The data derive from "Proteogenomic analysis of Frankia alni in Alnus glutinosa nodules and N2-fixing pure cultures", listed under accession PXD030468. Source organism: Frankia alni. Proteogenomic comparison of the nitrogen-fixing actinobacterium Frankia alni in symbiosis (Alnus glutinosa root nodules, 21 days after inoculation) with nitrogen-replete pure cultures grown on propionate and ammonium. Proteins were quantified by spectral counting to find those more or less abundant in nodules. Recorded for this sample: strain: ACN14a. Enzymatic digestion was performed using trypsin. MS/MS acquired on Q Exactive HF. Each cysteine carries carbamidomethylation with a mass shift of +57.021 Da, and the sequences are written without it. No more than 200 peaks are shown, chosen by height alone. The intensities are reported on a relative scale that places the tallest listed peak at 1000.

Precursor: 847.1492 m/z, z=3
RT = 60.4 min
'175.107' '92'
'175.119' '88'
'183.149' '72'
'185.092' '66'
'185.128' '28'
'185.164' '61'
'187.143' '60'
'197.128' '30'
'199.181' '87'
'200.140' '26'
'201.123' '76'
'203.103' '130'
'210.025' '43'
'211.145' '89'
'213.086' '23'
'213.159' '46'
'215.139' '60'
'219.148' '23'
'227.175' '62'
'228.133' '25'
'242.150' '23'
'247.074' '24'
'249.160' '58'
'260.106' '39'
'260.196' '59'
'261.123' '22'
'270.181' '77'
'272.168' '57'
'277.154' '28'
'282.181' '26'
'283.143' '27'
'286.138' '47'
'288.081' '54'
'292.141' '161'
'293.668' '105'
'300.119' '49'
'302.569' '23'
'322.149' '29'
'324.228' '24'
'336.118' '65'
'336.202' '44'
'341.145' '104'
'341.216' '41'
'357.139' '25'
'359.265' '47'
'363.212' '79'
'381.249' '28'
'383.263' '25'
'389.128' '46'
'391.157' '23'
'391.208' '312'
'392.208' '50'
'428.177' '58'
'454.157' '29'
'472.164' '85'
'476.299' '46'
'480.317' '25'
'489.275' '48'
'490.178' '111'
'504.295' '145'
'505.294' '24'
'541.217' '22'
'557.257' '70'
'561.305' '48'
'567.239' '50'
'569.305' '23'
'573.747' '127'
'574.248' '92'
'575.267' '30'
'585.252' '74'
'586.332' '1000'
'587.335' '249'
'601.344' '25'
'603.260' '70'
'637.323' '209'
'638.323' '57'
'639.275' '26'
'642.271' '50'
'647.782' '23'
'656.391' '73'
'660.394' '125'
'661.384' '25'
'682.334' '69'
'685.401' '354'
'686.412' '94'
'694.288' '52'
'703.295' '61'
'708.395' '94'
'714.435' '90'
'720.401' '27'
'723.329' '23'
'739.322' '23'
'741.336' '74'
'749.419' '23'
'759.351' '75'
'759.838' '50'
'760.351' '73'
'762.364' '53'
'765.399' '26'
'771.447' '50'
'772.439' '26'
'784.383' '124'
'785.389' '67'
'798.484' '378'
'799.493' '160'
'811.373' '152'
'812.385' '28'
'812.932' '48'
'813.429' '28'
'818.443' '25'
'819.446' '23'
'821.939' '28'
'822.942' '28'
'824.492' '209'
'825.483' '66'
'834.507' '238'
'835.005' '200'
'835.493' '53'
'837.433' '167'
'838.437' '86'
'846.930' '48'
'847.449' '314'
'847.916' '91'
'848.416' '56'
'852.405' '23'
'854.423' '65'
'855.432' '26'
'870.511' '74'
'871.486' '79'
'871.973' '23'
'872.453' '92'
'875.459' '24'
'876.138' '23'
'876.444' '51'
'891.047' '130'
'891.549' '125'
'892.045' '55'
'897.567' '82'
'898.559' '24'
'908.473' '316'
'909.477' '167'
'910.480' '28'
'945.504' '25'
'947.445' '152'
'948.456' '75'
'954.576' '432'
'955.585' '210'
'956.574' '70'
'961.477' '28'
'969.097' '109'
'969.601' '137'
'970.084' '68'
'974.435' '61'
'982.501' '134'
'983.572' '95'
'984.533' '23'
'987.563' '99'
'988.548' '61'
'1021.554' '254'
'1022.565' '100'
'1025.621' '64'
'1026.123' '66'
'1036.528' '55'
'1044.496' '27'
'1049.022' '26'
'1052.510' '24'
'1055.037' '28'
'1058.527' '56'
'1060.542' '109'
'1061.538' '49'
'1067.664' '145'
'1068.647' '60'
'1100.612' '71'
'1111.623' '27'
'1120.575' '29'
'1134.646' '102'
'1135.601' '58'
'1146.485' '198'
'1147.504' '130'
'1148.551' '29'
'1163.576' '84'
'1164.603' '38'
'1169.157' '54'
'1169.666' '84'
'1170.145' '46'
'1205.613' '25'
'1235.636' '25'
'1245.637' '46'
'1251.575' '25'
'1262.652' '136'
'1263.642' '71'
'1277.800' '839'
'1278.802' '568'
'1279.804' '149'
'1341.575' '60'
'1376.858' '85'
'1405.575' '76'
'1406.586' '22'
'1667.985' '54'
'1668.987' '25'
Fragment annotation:
m/z 175.107: a2
m/z 175.119: y1
m/z 183.149: int. LP-CO
m/z 185.092: b2-H2O
m/z 185.164: int. VL-CO
m/z 197.128: int. VP
m/z 199.181: int. LL-CO
m/z 201.123: int. TV
m/z 203.103: b2
m/z 211.145: int. LP
m/z 213.159: int. VL
m/z 227.175: int. LL
m/z 270.181: int. LGV
m/z 286.138: int. GDL
m/z 288.081: int. DGD
m/z 292.141: int. PGH
m/z 293.668: y6++
m/z 300.119: b3-H2O
m/z 324.228: int. PLL
m/z 357.139: b4-H2O
m/z 381.249: int. PLLG
m/z 383.263: int. LGVL
m/z 389.128: int. TDGD
m/z 391.208: int. PGHV
m/z 392.208: int. PGHV M+1
m/z 472.164: b5-H2O
m/z 480.317: int. PLLGV
m/z 489.275: y5
m/z 490.178: b5
m/z 569.305: y6-NH3
m/z 575.267: a6
m/z 585.252: b6-H2O
m/z 586.332: y6
m/z 587.335: y6 M+1
m/z 601.344: int. PGHVPL
m/z 603.260: b6
m/z 642.271: b7-H2O
m/z 685.401: y7
m/z 741.336: b8-H2O
m/z 759.351: b8
m/z 760.351: b8 M+1
m/z 798.484: y8
m/z 799.493: y8 M+1
m/z 812.932: b17-H2O++
m/z 813.429: b17-H2O++ M+1
m/z 821.939: b17++
m/z 825.483: y17-H2O++
m/z 834.507: y17++
m/z 835.005: y17++ M+1
m/z 854.423: b9-H2O
m/z 855.432: b9-H2O M+1
m/z 871.486: b18++
m/z 872.453: b9
m/z 891.047: y18++
m/z 891.549: y18++ M+1
m/z 892.045: y18++ M+2
m/z 897.567: y9
m/z 954.576: y10
m/z 955.585: y10 M+1
m/z 969.097: y20++
m/z 969.601: y20++ M+1
m/z 1025.621: y21++
m/z 1026.123: y21++ M+1
m/z 1067.664: y11
m/z 1163.576: b12
m/z 1169.157: y24++
m/z 1169.666: y24++ M+1
m/z 1262.652: b13
m/z 1277.800: y13
m/z 1278.802: y13 M+1
m/z 1279.804: y13 M+2
m/z 1376.858: y14
m/z 1667.985: y17
m/z 1668.987: y17 M+1
ID: TTDGDLGVLPGHVPLLGVLVPGGTVR - 99%
Error: +3.5 ppm
Share of listed intensity explained: 53%
Bonds covered: 15 of 25
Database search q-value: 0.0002
Observed mass: 2538.426 Da